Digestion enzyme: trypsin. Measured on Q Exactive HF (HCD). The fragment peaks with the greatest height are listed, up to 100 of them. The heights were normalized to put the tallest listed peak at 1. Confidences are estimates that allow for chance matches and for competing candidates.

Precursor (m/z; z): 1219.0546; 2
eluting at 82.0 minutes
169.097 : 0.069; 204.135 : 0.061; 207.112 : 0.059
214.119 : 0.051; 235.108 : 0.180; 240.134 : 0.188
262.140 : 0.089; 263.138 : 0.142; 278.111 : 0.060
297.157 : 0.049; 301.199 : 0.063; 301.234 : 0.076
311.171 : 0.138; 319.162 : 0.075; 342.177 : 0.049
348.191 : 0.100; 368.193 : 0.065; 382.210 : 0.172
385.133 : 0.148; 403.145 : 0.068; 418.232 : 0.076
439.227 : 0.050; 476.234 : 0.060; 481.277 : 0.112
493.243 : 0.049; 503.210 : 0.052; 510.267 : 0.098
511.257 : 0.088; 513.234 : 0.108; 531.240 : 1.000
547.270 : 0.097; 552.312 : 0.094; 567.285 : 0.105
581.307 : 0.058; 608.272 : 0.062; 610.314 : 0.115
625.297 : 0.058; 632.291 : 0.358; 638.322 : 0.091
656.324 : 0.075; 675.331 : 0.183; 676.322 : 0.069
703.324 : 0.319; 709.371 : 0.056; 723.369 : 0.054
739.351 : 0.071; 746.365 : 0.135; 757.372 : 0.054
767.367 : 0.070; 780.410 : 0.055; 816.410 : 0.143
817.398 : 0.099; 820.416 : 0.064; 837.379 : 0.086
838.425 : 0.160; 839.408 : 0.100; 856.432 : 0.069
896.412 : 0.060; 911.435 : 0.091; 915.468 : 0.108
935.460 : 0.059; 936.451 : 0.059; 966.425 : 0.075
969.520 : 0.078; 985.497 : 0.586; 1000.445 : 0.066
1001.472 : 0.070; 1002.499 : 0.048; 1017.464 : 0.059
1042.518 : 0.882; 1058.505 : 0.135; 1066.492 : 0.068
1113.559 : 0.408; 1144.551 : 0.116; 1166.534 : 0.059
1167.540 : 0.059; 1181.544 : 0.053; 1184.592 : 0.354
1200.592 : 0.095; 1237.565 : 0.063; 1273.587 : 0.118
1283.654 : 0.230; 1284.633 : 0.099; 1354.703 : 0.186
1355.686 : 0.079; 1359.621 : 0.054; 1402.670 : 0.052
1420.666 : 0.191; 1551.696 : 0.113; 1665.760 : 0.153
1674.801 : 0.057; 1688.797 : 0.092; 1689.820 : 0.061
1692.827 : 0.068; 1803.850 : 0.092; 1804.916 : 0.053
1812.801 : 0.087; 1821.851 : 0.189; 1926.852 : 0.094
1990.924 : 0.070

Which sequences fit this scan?
1. YALYNFNMFENDVIATPGDDK (prob. 99%)

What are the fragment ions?
262.140 → y2
531.240 → y5
632.291 → y6
703.324 → y7
816.410 → y8
915.468 → y9
1144.551 → y11
1273.587 → y12
1420.666 → y13
1551.696 → y14
1665.760 → y15
1812.801 → y16
1926.852 → y17
235.108 → b2
348.191 → b3
511.257 → b4
625.297 → b5
1017.464 → b8
513.234 → y5-18
1402.670 → y13-18
493.243 → b4-18
608.272 → b5-17
207.112 → a2
385.133 → int. PGDD

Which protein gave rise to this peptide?
Putative lipoprotein (PBR_2389, D8DUB3), residues 292 to 312.

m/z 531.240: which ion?
The peak at m/z 531.240 comes from y5, that is, the last 5 residues (PGDDK), charge 1+.

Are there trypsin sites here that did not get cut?
None.